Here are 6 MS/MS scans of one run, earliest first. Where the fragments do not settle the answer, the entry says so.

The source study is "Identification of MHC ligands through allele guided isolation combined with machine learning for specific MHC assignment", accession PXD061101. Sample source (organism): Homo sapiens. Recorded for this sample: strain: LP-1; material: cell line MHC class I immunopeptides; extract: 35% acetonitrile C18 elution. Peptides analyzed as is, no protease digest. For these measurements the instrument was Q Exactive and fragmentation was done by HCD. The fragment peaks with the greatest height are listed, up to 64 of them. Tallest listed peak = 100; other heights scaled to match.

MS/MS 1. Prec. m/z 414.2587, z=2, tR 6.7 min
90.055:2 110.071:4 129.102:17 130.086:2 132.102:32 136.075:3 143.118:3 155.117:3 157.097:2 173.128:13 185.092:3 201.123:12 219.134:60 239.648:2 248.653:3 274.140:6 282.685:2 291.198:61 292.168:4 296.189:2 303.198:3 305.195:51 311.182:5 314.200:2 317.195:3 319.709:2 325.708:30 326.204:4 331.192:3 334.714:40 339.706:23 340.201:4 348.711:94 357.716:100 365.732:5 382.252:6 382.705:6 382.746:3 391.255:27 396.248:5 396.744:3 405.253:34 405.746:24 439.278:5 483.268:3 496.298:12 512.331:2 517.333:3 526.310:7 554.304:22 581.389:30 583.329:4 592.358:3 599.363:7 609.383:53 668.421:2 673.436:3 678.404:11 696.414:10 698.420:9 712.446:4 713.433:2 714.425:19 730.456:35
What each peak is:
| m/z | ion |
|---|---|
| 132.102 | y1 +L |
| 219.134 | y2 +S |
| 517.333 | y5 +KGI |
| 673.436 | y6 +R |
| 730.456 | y7 +G |
| 365.732 | y7++ |
| 311.182 | b3 +PGR |
| 439.278 | b4 +K |
| 496.298 | b5 +G |
| 248.653 | b5++ |
| 609.383 | b6 +I |
| 305.195 | b6++ |
| 696.414 | b7 +S |
| 348.711 | b7++ |
| 201.123 | y2-H2O |
| 712.446 | y7-H2O |
| 713.433 | y7-NH3 |
| 239.648 | b5-H2O++ |
| 592.358 | b6-NH3 |
| 296.189 | b6-H2O++ |
| 678.404 | b7-H2O |
| 339.706 | b7-H2O++ |
| 340.201 | b7-NH3++ |
| 581.389 | a6 |
| 668.421 | a7 |
| 405.253 | precursor-H2O++ |
| 405.746 | precursor-NH3++ |
Peptide call: PGRKGISL, probability 95%
Modifications: none
Protein: Activated RNA polymerase II transcriptional coactivator p15 (SUB1, P53999)
Order taken from the database: none

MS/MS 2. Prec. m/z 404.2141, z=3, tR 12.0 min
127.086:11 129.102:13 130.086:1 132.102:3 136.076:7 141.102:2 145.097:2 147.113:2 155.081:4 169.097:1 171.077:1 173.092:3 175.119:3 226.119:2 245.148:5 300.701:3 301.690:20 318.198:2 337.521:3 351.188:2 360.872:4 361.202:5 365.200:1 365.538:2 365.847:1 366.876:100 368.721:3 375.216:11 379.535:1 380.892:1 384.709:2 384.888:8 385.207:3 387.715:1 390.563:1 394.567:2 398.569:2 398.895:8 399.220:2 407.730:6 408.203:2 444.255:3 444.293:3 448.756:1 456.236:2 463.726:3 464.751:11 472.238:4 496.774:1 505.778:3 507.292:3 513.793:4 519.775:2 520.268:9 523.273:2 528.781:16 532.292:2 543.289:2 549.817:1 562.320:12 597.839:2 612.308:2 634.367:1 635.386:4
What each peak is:
| m/z | ion |
|---|---|
| 132.102 | y1 +L |
| 301.690 | y5++ |
| 407.730 | y7++ +PD |
| 464.751 | y8++ +N |
| 528.781 | y9++ +Q |
| 385.207 | y10+++ +P |
| 155.081 | b2 +GP |
| 399.220 | y7-NH3++ |
| 456.236 | y8-NH3++ |
| 519.775 | y9-H2O++ |
| 520.268 | y9-NH3++ |
| 127.086 | a2 |
Peptide call: GPQNPDSRARL, probability 85%
Modifications: none
Protein: Chondroitin sulfate glucuronyltransferase (CHPF2, Q9P2E5)
Order taken from the database: P5-D6, S7-R10

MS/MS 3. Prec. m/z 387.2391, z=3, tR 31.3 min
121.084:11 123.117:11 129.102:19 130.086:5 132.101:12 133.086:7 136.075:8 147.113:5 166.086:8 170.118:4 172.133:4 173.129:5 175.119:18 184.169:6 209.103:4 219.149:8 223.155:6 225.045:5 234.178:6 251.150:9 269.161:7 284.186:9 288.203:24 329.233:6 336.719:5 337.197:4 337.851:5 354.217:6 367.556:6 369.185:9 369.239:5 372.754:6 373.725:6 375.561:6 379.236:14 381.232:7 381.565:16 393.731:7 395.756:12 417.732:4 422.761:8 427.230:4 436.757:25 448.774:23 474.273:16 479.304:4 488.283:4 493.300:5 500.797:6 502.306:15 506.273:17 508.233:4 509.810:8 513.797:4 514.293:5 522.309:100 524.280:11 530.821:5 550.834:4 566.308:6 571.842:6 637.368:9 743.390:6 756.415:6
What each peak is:
| m/z | ion |
|---|---|
| 175.119 | y1 +R |
| 288.203 | y2 +L |
| 488.283 | y4 +AE |
| 379.236 | y6++ +IR |
| 530.821 | y8++ +FR |
| 354.217 | y8+++ |
| 336.719 | b5++ |
| 436.757 | b7++ +AE |
| 493.300 | b8++ +L |
| 448.774 | y7-NH3++ |
| 522.309 | y8-NH3++ |
| 219.149 | a2 |
| 381.565 | precursor-NH3+++ |
Peptide call: VFRIRAELR, probability 85%
Modifications: none
Protein: Probable helicase with zinc finger domain (HELZ, P42694)
Order taken from the database: F2-R3, I4-R5, A6-E7

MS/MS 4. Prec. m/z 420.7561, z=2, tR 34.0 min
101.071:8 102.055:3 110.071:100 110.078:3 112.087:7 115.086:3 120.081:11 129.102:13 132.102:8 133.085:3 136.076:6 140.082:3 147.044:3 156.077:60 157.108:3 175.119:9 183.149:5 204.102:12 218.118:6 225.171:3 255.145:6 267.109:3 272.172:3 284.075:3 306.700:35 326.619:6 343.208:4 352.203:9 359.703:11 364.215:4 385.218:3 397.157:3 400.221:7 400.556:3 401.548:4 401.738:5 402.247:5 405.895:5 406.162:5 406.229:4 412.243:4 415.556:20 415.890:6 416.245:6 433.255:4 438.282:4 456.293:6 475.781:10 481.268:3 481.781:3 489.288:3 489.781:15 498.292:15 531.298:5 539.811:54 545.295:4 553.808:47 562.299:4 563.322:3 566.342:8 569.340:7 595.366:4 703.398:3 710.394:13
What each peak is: none made
Peptide call: unknown

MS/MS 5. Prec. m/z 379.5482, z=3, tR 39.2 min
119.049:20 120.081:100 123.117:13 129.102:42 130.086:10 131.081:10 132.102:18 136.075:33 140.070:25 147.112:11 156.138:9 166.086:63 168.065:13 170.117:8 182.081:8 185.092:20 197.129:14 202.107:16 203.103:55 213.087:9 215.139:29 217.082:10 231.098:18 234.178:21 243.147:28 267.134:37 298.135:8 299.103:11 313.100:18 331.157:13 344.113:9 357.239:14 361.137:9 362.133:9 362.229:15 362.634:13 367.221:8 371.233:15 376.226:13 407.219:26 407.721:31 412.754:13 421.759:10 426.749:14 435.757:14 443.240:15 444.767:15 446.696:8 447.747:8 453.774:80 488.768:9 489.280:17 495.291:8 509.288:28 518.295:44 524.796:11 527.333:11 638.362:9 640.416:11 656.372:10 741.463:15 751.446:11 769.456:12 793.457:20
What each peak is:
| m/z | ion |
|---|---|
| 166.086 | y1 +F |
| 267.134 | y2 +T |
| 793.457 | y6 |
| 453.774 | y7++ +L |
| 518.295 | y8++ +E |
| 231.098 | b2 +TE |
| 435.757 | b7++ |
| 444.767 | y7-H2O++ |
| 509.288 | y8-H2O++ |
| 213.087 | b2-H2O |
| 426.749 | b7-H2O++ |
| 203.103 | a2 |
| 527.333 | int LERK |
| 120.081 | imm(F) |
Peptide call: TELERKLTF, probability 95%
Modifications: none
Protein: Cell cycle progression protein 1 (CCPG1, Q9ULG6)
Order taken from the database: E4-L7

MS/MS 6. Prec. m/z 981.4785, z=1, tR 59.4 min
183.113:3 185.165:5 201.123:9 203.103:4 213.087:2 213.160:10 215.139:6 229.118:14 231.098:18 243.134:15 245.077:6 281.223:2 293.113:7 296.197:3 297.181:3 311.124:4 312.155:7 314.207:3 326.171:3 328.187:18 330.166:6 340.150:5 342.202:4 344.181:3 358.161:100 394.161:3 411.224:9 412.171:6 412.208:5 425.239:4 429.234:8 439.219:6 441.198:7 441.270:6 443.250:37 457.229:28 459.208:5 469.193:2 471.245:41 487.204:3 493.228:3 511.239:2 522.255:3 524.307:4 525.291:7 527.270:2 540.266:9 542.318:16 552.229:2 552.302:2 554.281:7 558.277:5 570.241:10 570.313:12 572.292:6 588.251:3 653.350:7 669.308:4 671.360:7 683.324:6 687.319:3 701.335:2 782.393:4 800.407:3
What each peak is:
| m/z | ion |
|---|---|
| 311.124 | y2 +EY |
| 412.171 | y3 +T |
| 511.239 | y4 +V |
| 243.134 | b2 +LE |
| 358.161 | b3 +D |
| 471.245 | b4 +L |
| 570.313 | b5 +V |
| 671.360 | b6 +T |
| 800.407 | b7 +E |
| 293.113 | y2-H2O |
| 394.161 | y3-H2O |
| 493.228 | y4-H2O |
| 552.302 | b5-H2O |
| 653.350 | b6-H2O |
| 782.393 | b7-H2O |
| 215.139 | a2 |
| 330.166 | a3 |
| 443.250 | a4 |
| 542.318 | a5 |
| 296.197 | int LVT-H2O |
| 314.207 | int LVT |
| 328.187 | int DLV |
| 429.234 | int DLVT |
| 457.229 | int EDLV |
Peptide call: LEDLVTEY, probability 95%
Modifications: none
Protein: Cytokine receptor common subunit gamma (IL2RG, P31785)
Order taken from the database: L1-E2